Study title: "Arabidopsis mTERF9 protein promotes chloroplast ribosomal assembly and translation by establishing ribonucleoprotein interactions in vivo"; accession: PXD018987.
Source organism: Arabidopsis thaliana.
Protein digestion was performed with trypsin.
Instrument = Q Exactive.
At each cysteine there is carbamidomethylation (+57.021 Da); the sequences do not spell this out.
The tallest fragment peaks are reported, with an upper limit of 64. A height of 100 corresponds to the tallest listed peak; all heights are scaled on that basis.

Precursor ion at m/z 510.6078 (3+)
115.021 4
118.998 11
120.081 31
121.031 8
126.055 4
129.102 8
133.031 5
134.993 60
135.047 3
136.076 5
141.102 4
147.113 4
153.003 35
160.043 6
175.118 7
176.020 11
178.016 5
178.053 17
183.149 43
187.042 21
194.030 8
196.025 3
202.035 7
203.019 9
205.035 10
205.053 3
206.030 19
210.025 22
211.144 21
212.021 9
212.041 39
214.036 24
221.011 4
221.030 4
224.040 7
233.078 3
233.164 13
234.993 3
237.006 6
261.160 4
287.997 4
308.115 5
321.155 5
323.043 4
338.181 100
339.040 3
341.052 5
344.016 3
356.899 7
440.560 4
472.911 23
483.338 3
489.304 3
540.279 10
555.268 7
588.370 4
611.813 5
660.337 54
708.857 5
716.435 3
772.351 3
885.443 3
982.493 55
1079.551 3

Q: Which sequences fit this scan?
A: LPPIQSGDRIDYR (confident)

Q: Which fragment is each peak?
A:
| m/z | ion |
|---|---|
| 338.181 | y2 |
| 660.337 | y11^2 |
| 183.149 | a2 |
| 472.911 | y12^3 |
| 211.144 | b2 |
| 555.268 | y9^2 |
| 175.118 | y1 |
| 611.813 | y10^2 |
| 708.857 | y12^2 |
| 136.076 | Y immonium |
| 321.155 | y2-17 |
| 440.560 | y11^3 |